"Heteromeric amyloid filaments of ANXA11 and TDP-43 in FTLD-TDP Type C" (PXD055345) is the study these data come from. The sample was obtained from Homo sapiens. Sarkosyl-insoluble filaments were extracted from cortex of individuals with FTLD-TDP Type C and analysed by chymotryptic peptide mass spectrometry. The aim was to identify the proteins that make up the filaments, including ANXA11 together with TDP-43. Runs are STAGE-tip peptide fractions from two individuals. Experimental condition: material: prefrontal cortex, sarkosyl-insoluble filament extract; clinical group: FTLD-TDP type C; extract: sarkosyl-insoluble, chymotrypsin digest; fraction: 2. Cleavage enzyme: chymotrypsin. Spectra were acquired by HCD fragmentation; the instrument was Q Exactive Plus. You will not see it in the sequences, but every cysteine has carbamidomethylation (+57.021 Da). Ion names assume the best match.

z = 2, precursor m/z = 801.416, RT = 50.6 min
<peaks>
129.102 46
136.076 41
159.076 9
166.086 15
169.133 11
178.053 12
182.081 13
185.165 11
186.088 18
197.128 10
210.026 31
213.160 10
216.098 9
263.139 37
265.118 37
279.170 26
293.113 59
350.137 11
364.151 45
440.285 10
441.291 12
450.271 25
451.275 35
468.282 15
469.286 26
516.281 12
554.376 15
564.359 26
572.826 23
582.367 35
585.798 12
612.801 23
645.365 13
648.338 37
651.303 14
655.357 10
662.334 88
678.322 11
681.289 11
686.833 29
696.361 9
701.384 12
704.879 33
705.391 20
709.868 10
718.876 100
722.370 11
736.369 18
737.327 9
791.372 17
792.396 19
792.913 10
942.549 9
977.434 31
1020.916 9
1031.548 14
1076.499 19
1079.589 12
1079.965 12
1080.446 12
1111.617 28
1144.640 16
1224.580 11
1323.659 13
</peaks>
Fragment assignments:
| m/z | ion |
|---|---|
| 166.086 | y1 |
| 279.170 | y2 |
| 655.357 | y11²⁺ |
| 293.113 | b2 |
| 364.151 | b3 |
| 612.801 | b10²⁺ |
| 1323.659 | b11 |
| 662.334 | b11²⁺ |
| 718.876 | b12²⁺ |
| 709.868 | b12-H2O²⁺ |
| 265.118 | a2 |
| 136.076 | imm(Y) |
Match: YEAMKKKDTEVLF
Assignment confidence: highly likely, 90%
Elemental formula: C73H116N16O22S; Calculated monoisotopic mass: 1600.8171 Da; Matched intensity: 34%; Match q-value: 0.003; Stretches of unproven order: Y1-E2, M4-E10